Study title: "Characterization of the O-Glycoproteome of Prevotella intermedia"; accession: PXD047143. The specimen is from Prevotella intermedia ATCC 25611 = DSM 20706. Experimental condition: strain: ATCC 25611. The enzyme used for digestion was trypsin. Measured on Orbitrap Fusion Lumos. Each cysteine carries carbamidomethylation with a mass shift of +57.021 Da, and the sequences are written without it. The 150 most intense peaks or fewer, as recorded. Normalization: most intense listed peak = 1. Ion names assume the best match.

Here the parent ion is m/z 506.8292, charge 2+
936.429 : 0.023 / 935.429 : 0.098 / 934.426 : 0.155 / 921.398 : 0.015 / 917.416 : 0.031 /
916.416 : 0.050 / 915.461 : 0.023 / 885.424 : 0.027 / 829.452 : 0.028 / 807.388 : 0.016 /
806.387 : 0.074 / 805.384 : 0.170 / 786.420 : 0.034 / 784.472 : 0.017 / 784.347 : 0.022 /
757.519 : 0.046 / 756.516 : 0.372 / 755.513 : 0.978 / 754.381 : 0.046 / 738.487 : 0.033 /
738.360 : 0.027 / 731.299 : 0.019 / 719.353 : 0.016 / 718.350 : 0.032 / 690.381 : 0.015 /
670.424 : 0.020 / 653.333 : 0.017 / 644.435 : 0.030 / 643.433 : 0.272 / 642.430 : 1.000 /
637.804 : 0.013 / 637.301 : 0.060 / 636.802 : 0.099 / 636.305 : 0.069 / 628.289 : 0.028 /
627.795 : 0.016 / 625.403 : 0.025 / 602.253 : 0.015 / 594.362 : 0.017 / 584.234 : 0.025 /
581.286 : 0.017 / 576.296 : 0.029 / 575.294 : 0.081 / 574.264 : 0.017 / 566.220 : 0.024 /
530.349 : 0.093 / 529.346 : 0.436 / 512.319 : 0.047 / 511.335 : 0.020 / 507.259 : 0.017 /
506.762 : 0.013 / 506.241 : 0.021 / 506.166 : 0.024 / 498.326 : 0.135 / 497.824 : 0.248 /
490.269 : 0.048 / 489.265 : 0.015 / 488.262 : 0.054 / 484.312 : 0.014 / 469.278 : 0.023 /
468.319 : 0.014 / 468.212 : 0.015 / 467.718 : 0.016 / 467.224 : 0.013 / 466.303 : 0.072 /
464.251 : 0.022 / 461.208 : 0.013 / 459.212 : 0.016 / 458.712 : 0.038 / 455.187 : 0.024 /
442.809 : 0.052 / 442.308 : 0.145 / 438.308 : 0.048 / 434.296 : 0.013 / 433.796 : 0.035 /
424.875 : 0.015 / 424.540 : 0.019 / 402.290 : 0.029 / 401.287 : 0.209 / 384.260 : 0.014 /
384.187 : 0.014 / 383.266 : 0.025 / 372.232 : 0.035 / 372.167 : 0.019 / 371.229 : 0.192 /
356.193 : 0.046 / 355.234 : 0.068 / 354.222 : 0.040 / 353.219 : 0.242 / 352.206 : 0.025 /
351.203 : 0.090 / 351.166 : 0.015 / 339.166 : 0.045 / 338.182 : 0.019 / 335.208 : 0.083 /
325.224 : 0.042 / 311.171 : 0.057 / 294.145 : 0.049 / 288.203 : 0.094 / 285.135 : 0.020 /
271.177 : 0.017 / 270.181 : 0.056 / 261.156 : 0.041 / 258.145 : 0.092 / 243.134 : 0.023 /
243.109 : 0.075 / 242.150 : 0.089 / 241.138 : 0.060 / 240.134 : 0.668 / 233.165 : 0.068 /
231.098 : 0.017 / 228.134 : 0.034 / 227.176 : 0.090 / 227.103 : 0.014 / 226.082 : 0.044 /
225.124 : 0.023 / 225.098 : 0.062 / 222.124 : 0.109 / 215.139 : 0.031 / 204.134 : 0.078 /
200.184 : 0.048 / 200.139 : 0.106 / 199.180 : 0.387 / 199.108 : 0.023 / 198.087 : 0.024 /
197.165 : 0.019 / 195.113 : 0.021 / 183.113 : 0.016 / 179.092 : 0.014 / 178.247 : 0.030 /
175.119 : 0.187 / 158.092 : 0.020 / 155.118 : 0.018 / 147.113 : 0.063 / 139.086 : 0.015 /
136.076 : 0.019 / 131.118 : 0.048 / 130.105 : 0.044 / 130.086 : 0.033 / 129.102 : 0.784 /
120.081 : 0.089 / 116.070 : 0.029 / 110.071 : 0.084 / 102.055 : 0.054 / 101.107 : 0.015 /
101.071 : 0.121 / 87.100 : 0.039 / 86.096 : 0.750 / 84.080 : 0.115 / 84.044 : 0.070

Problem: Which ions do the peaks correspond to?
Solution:
m/z 175.119: y1
m/z 288.203: y2
m/z 401.287: y3
m/z 529.346: y4
m/z 642.430: y5
m/z 755.513: y6
m/z 442.308: y7++
m/z 258.145: b2
m/z 371.229: b3
m/z 484.312: b4
m/z 158.092: y1-NH3
m/z 271.177: y2-NH3
m/z 384.260: y3-NH3
m/z 511.335: y4-H2O
m/z 512.319: y4-NH3
m/z 625.403: y5-NH3
m/z 738.487: y6-NH3
m/z 433.796: y7-NH3++
m/z 240.134: b2-H2O
m/z 353.219: b3-H2O
m/z 466.303: b4-H2O
m/z 594.362: b5-H2O
m/z 102.055: a1
m/z 497.824: prec-H2O++
m/z 199.180: internal IL-CO
m/z 227.176: internal IL
m/z 242.150: internal LQ
m/z 355.234: internal ILQ
m/z 468.319: internal ILQL
m/z 84.044: imm(E-H2O)
m/z 84.080: imm(K-NH3)
m/z 86.096: imm(L/I)
m/z 101.071: imm(Q)
m/z 101.107: imm(K)
m/z 87.100: imm(L/I) M+1
m/z 200.184: internal IL-CO M+1
m/z 241.138: b2-H2O M+1
m/z 354.222: b3-H2O M+1
m/z 372.232: b3 M+1
m/z 402.290: y3 M+1
m/z 434.296: y7-NH3++ M+1
m/z 442.809: y7++ M+1
m/z 498.326: prec-H2O++ M+1
m/z 530.349: y4 M+1
m/z 643.433: y5 M+1
m/z 644.435: y5 M+2
m/z 756.516: y6 M+1
m/z 757.519: y6 M+2

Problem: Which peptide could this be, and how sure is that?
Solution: EKILQLLR
How sure: high

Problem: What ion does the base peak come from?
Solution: The identity of the m/z 642.430 peak is y5: the last 5 residues (LQLLR), charge 1+.

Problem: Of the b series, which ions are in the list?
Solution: b2, b3 and b4.

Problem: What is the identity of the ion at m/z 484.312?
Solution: The annotation at m/z 484.312 is b4, which stands for the first 4 residues (EKIL), charge 1+.

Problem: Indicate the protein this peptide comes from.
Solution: Antibiotic resistance protein VanZ (CLI71_04150, A0A0H5BIX1), residues 2 to 9; the same sequence is also encoded elsewhere (other genes: 6).